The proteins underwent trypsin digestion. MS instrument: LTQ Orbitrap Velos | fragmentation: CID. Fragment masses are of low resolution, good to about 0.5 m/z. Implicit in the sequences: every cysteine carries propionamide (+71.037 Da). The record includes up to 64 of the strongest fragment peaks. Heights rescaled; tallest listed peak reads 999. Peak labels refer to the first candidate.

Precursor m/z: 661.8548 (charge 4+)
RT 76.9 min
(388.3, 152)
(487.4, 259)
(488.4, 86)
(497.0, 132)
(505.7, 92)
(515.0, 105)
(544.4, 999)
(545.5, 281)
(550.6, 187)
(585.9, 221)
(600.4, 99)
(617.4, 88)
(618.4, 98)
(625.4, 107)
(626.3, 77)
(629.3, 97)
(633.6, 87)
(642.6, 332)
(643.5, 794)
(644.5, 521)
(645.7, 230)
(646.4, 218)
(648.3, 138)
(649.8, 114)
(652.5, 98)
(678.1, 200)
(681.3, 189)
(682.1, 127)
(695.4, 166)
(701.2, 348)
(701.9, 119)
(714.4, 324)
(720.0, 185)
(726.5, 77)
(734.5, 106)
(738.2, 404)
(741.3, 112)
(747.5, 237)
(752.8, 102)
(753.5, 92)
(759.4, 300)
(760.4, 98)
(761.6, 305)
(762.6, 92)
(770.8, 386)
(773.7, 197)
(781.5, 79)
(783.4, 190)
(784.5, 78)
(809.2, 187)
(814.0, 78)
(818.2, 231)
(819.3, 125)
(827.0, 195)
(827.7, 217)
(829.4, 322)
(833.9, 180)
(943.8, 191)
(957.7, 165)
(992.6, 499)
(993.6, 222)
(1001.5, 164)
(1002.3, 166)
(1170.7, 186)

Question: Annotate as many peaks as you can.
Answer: 544.4 y5; 643.5 y6; 992.6 y9; 738.2 y14^2; 770.8 b17^2; 642.6 b14^2; 714.4 y7; 829.4 y8; 761.6 b17-H2O^2; 759.4 b8; 545.5 y5 iso1; 487.4 y4; 993.6 y9 iso1; 585.9 b13^2; 678.1 b15^2; 773.7 y15^2; 827.0 b18^2; 943.8 y19^2; 809.2 y16^2; 1170.7 b13; 1001.5 b21^2; 388.3 y3; 497.0 y9^2; 625.4 y6-H2O; 618.4 a7; 760.4 b8 iso1; 488.4 y4 iso1

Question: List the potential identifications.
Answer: GMGEASLLPTAAAIANAIYDAVGVQIK (0.99)

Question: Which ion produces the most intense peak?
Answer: At m/z 544.4 the ion is y5, which denotes the last 5 residues (GVQIK), charge 1+.